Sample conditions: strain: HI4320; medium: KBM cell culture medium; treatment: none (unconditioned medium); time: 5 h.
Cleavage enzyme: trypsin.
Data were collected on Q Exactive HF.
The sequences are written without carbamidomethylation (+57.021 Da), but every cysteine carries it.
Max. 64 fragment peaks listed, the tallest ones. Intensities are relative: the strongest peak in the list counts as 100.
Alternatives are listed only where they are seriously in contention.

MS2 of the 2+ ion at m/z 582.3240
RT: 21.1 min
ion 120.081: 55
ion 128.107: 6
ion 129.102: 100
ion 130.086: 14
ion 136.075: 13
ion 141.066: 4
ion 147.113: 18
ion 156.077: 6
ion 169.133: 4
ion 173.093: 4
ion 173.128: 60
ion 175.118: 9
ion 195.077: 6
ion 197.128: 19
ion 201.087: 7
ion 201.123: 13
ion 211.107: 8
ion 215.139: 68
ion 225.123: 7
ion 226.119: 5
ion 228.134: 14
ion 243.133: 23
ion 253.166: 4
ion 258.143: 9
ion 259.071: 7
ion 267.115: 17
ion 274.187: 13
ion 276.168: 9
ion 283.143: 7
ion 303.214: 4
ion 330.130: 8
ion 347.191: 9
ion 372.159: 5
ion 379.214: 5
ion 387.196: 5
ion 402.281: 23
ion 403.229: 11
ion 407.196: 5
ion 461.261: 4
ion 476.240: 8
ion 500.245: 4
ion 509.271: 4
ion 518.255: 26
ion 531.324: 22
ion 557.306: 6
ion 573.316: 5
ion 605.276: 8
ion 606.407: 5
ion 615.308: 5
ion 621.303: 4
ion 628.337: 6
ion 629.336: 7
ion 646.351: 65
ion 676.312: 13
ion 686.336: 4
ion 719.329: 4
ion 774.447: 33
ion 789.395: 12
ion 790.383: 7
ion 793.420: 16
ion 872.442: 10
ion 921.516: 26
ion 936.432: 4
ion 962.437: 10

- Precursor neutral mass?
  With 1.00728 as the proton mass, (m/z − 1.00728) × 2 = 1162.633 Da.

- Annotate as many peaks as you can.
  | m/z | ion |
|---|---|
| 120.081 | immonium F |
| 129.102 | y1-H2O |
| 130.086 | y1-NH3 |
| 147.113 | y1 |
| 215.139 | a2 |
| 225.123 | b2-H2O |
| 243.133 | b2 |
| 276.168 | int FK |
| 303.214 | y2 |
| 379.214 | y6-NH3 2+ |
| 402.281 | y3 |
| 461.261 | y7 2+ |
| 500.245 | int DEVR |
| 509.271 | b8 2+ |
| 531.324 | y4 |
| 573.316 | p-H2O 2+ |
| 615.308 | b5-H2O |
| 628.337 | y5-H2O |
| 646.351 | y5 |
| 774.447 | y6 |
| 921.516 | y7 |

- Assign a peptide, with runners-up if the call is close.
  * ELFKDEVRK	confident
Another precursor seems to contribute: VQM(ox)LAEEAEK/2 at m/z 582.28, with b2 228.134, y3 347.191, y5 605.276, y6 676.312, y7 789.395, y8 936.432